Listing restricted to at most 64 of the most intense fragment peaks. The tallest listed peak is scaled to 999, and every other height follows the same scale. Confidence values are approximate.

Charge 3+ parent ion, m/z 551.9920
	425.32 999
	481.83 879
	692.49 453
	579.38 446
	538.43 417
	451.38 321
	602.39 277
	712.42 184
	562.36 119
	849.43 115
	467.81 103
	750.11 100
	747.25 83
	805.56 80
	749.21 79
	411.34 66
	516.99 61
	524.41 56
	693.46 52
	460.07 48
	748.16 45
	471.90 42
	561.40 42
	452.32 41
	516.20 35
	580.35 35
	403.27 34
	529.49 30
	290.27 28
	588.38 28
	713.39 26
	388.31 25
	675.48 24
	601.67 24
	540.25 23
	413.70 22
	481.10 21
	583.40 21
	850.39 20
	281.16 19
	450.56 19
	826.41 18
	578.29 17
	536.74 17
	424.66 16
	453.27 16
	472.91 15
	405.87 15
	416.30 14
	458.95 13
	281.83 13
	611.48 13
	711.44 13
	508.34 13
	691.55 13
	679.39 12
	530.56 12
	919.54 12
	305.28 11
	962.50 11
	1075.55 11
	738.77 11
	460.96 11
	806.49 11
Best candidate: [TMTpro]-NAMNLNLQK[TMTpro] [medium]; alternatively [TMTpro]-NAMNNLLQK[TMTpro] [very low]
Observed mass: 1652.954 Da
Peak labels, taking the likeliest candidate: 481.83 = b6²⁺, 692.49 = y3, 579.38 = y2, 538.43 = b7²⁺, 451.38 = y1, 602.39 = b8²⁺, 562.36 = y2-NH3, 693.46 = y3+i, 561.40 = y2-H2O, 452.32 = y1+i, 580.35 = y2+i, 529.49 = b7-H2O²⁺, 290.27 = y2²⁺, 675.48 = y3-NH3

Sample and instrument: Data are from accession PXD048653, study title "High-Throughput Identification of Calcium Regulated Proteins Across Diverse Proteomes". The sample is from Homo sapiens. Cleaved with trypsin. Acquired on Orbitrap Eclipse with CID. Low-resolution MS/MS; allow 0.5 m/z on fragment masses.